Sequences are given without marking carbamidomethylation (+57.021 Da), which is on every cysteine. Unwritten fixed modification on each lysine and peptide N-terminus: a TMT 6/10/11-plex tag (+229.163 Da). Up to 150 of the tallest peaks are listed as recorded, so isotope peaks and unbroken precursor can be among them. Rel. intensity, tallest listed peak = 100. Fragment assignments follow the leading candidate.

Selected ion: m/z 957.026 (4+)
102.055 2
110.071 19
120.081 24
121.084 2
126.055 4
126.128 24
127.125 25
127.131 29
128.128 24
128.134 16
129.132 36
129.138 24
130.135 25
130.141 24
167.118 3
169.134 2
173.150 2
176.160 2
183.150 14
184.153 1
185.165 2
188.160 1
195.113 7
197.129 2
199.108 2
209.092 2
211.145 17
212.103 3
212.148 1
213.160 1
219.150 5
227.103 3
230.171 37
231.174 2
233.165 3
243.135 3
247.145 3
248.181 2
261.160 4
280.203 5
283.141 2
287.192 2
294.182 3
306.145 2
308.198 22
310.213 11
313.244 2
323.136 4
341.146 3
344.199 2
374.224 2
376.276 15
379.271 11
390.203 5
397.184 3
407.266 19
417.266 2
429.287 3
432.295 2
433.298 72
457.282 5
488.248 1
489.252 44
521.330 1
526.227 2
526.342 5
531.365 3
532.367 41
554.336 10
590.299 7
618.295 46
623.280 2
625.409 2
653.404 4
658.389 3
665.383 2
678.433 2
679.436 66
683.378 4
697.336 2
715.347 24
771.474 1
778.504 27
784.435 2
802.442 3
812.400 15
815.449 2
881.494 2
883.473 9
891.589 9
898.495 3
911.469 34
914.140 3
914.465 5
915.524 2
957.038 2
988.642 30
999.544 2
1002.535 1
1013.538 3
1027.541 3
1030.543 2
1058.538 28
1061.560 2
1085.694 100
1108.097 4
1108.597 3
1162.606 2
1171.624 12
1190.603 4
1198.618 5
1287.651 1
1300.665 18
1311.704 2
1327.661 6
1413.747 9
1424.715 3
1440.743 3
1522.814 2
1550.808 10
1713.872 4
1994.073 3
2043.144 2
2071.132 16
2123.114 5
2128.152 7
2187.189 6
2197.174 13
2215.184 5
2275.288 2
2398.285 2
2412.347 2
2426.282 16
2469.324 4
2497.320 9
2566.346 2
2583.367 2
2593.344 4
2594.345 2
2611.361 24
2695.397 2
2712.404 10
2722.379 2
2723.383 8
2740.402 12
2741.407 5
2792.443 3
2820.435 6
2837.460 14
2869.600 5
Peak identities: y1+ +K (376.276), y2+ +G (433.298), y3+ +V (532.367), y4+ +F (679.436), y5+ +V (778.504), y6+ +L (891.589), y7+ +P (988.642), y8+ +P (1085.694), y17+ (2275.288), y18+ +H (2412.347), b1+ +G (287.192), b2+ +S (374.224), b3+ +D (489.252), b4+ +E (618.295), b5+ +P (715.347), b6+ +P (812.400), b7+ +V (911.469), b8+ +F (1058.538), b9+ +L (1171.624), b10+ +E (1300.665), b11+ +I (1413.747), b12+ +H (1550.808), b13+ +Y (1713.872), b14+ +K (2071.132), b15+ +G (2128.152), b16+ +S (2215.184), b16++ (1108.097), b18+ +PN (2426.282), b19+ +A (2497.320), b20+ +N (2611.361), b21+ +E (2740.402), b21+++ (914.140), b22+ +P (2837.460), b5-H2O+ (697.336), b16-H2O+ (2197.174), b20-H2O+ (2593.344), b21-H2O+ (2722.379), b21-NH3+ (2723.383), b22-NH3+ (2820.435), a4+ (590.299), a7+ (883.473), a8+ (1030.543), a12+ (1522.814), a14+ (2043.144), a16+ (2187.189), a18+ (2398.285), a19+ (2469.324), a20+ (2583.367), a21+ (2712.404), PP-CO internal (167.118), PV-CO internal (169.134), PL-CO internal (183.150), LV-CO internal (185.165), PP internal (195.113), PV internal (197.129), EP-CO internal (199.108), EP-H2O internal (209.092), PL internal (211.145), PN internal (212.103), LV internal (213.160), VF-CO internal (219.150), EP internal (227.103), FL-CO internal (233.165), LE internal (243.135), VF internal (247.145), FL internal (261.160), PNA internal (283.141), PPV internal (294.182), PPL internal (308.198), PLV internal (310.213), NEP-H2O internal (323.136), NEP internal (341.146), PVF internal (344.199), FLE internal (390.203), PNAN internal (397.184), PPLV internal (407.266), PVFL internal (457.282), YK internal (521.330), PNANE internal (526.227), PPVFL internal (554.336), PNANEP internal (623.280), PPLVFV internal (653.404), HYK internal (658.389), YKGS internal (665.383), PPVFLE internal (683.378), IHYK internal (771.474), imm. E (102.055), imm. H (110.071), imm. F (120.081), tag ion (230.171), reporter ion (126.128), reporter ion (127.125), reporter ion (127.131), reporter ion (128.128), reporter ion (128.134), reporter ion (129.132), reporter ion (129.138), reporter ion (130.135), reporter ion (130.141), imm. F 13C (121.084), PL-CO internal 13C (184.153), PL internal 13C (212.148), tag ion 13C (231.174), b16++ 13C (1108.597), b20-H2O+ 13C (2594.345), b21+ 13C (2741.407)
Best match: GSDEPPVFLEIHYKGSPNANEPPLVFVGK
Estimated confidence: 99%
Monoisotopic mass: 3824.0757 Da
Explained intensity: 91%
Bonds covered: 27 of 28
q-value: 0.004
Source protein: Cytosol aminopeptidase (LAP3, P28838)
Position in protein: 254-282
Species: Homo sapiens
Observed mass: 3824.075 Da
Order taken from the database: P17-N18

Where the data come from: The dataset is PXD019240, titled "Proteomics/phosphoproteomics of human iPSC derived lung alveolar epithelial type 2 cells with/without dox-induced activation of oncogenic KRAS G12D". The sample is from Homo sapiens. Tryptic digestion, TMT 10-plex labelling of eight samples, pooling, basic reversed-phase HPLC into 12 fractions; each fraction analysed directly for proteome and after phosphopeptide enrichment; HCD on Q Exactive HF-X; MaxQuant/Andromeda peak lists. Sample details: strain: iPSC line with NKX2-1 GFP and SFTPC tdTomato reporters; material: iPSC-derived alveolar epithelial type 2 cells; genotype: doxycycline-inducible KRAS G12D in AAVS1; extract: whole proteome; tmt mix: doxycycline vs vehicle. Proteins were proteolysed with trypsin. Spectra were acquired on Q Exactive HF-X. Peaks come from MaxQuant's processed lists, in which most multiply charged fragments are given as 1+.